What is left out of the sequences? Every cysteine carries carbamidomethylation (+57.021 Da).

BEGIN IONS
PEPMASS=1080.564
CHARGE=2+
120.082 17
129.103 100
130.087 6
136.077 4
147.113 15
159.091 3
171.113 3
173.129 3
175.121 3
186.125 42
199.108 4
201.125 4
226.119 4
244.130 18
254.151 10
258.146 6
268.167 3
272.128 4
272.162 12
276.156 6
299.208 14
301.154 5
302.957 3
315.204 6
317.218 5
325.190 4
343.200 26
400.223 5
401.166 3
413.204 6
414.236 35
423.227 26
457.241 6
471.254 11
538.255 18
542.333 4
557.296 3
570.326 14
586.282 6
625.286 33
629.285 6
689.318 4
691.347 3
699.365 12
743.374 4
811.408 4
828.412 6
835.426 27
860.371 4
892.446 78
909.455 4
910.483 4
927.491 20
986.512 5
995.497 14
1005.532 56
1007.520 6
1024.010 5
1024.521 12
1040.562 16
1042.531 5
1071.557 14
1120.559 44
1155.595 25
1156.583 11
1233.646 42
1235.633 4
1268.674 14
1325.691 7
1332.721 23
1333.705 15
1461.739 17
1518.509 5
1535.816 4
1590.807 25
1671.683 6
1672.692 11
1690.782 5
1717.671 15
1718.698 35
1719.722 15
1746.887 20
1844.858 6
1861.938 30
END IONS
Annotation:
120.082	F immonium
129.103	y1-H2O
130.087	y1-NH3
147.113	y1
171.113	b2
173.129	int(LS-CO)
186.125	int(GK)
201.125	int(LS)
244.130	int(KN(deam))
258.146	y2-H2O
268.167	int(LGP)
276.156	y2
299.208	b3
301.154	int(GKN(deam))
400.223	int(KN(deam)GV)
401.166	int(N(deam)GVE)
413.204	int(PLSD)
414.236	b4
423.227	y3
471.254	b5
538.255	y4
542.333	a6
570.326	b6
625.286	y5
689.318	int(PLSDFE)
699.365	b7
828.412	b8
835.426	y7
892.446	y8
909.455	b9-H2O
927.491	b9
986.512	y18-H2O^2
995.497	y18^2
1005.532	y9
1007.520	b19^2
1024.010	y19^2
1040.562	b10
1071.557	precursor-H2O^2
1120.559	y10
1155.595	b11
1233.646	y11
1268.674	b12
1325.691	b13
1332.721	y12
1461.739	y13
1535.816	b15
1590.807	y14
1746.887	y16
1844.858	y17-NH3
1861.938	y17
Best candidate: LGKN(deam)GVEEVLDLGPLSDFEK [0.99]
Molecular formula: C96H154N22O34
Monoisotopic mass: 2159.0998 Da
Cleavages seen: 18 of 19
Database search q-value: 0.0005

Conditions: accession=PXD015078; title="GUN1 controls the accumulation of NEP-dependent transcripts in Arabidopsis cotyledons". Origin (species): Arabidopsis thaliana. The proteins underwent trypsin digestion. Mass spectrometer: Q Exactive.